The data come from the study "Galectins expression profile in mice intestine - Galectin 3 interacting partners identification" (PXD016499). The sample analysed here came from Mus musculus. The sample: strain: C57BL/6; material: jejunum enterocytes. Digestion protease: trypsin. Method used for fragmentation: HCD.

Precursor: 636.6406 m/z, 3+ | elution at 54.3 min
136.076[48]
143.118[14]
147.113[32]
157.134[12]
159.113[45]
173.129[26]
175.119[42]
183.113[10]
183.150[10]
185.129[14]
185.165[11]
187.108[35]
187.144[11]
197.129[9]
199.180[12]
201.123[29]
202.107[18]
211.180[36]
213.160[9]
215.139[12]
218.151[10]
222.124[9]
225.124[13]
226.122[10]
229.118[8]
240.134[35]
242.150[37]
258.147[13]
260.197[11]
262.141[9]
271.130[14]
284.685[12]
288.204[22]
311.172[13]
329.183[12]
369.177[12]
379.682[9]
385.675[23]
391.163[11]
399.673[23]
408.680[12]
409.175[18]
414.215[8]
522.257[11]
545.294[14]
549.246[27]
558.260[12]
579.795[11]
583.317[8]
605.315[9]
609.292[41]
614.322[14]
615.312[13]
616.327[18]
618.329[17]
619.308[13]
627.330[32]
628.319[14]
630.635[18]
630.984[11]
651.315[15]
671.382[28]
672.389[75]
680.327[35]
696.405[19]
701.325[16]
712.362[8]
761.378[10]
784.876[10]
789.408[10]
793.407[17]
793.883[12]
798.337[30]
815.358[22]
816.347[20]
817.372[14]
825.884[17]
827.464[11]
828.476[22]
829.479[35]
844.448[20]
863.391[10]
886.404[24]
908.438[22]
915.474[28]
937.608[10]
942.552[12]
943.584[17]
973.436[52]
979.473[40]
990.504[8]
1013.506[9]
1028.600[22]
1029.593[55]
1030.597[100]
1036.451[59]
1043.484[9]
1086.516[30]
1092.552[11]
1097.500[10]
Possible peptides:
1) EKEEYHLADLASLM[+15.9949]DK, probability 99%
Modifications: oxidation on M14
Elemental formula: C82H130N20O30S
Monoisotopic mass: 1906.8982 Da
Matched intensity: 32%
Backbone bonds with an ion: 13 of 15
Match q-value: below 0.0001
From protein: Small ribosomal subunit protein mS27 (Mrps27, Q8BK72)
Location: 44-59
Observed mass: 1906.900 Da
Residues whose order the peaks leave open: E1-K2, E4-Y5
Ions assigned: 136.076 = imm(Y); 147.113 = y1; 240.134 = b2-H2O; 258.147 = b2; 262.141 = y2; 369.177 = b3-H2O; 391.163 = y3-H2O; 399.673 = b6-H2O++; 408.680 = b6++; 409.175 = y3; 414.215 = internal-YHL; 522.257 = y4; 545.294 = y5-CH4SO; 549.246 = b9-H2O++; 558.260 = b9++; 583.317 = y11-CH4SO++; 609.292 = y5; 615.312 = y11++; 616.327 = y6-CH4SO; 630.635 = parent-H2O+++; 680.327 = y6; 761.378 = y13++; 793.407 = y7; 793.883 = y14-CH4SO++; 798.337 = b6-H2O; 816.347 = b6; 817.372 = y14-NH3++; 825.884 = y14++; 908.438 = y8; 915.474 = y9-CH4SO; 979.473 = y9; 1092.552 = y10; 1097.500 = b9-H2O